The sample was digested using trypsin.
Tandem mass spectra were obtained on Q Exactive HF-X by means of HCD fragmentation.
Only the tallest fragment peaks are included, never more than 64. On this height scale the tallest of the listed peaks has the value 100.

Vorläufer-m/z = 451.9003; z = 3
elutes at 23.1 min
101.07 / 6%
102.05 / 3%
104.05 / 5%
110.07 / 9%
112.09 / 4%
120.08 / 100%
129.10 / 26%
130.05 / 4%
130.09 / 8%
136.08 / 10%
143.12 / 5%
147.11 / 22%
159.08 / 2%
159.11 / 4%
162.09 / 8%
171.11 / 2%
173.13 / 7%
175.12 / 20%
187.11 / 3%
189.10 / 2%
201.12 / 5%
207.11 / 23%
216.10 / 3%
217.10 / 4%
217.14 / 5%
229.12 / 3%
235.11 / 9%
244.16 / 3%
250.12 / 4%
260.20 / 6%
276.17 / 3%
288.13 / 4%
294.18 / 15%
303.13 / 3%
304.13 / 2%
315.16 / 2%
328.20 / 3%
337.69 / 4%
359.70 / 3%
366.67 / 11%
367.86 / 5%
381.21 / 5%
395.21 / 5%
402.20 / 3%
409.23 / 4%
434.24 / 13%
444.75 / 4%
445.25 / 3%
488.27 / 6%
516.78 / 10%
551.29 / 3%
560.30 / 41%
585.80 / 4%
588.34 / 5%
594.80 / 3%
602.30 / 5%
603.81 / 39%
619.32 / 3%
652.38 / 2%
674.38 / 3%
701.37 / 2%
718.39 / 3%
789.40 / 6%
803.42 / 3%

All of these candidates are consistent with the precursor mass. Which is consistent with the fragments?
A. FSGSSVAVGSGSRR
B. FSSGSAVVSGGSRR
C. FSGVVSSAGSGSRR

FSSGSAVVSGGSRR, choice B. Match counts for b and y ions: 9 for A, 11 for B and 5 for C.

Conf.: 0.99
Fragment annotation: 120.08 = immonium F, 560.30 = y12^2, 603.81 = y13^2, 207.11 = a2, 175.12 = y1, 516.78 = y11^2, 235.11 = b2, 488.27 = y10^2, 143.12 = internal-AV-28, 602.30 = y6-17, 217.10 = b2-18, 159.11 = internal-VS-28, 444.75 = y9^2, 112.09 = immonium R-17, 409.23 = y8^2, 594.80 = y13-18^2, 551.29 = y12-18^2, 718.39 = y7, 359.70 = y7^2, 303.13 = internal-SGSA, 187.11 = internal-VS, 619.32 = y6, 216.10 = internal-GSA, 315.16 = internal-GSAV, 159.08 = internal-SA, 701.37 = y7-17, 171.11 = internal-AV, 304.13 = b3-18